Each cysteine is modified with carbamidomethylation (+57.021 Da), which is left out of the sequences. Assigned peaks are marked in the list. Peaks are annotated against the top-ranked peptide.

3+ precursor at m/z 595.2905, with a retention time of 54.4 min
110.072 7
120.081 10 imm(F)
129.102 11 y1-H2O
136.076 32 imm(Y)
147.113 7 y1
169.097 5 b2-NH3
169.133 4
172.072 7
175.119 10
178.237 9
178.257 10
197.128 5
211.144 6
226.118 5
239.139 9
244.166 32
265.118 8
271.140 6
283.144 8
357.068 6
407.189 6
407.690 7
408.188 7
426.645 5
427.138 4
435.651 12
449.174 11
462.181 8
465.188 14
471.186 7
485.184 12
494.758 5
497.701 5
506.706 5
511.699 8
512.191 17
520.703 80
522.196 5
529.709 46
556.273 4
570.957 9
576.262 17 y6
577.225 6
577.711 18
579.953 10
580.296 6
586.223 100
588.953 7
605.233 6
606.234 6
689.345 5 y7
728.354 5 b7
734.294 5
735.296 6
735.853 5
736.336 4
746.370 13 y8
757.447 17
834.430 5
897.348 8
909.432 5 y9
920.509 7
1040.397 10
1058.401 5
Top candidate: GKEENGIFYGLGAGDEK
Certainty: 0.90
Not ruled out: nothing close
Modified residues: none; Molecular formula: C78H118N20O28; Mass error: +4.0 ppm; Explained intensity: 15%

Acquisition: The sample was obtained from Moorella thermoacetica ATCC 39073. Conditions of this sample: strain: ATCC 39073. enzyme=trypsin. Which instrument and fragmentation? Orbitrap Fusion Lumos and HCD.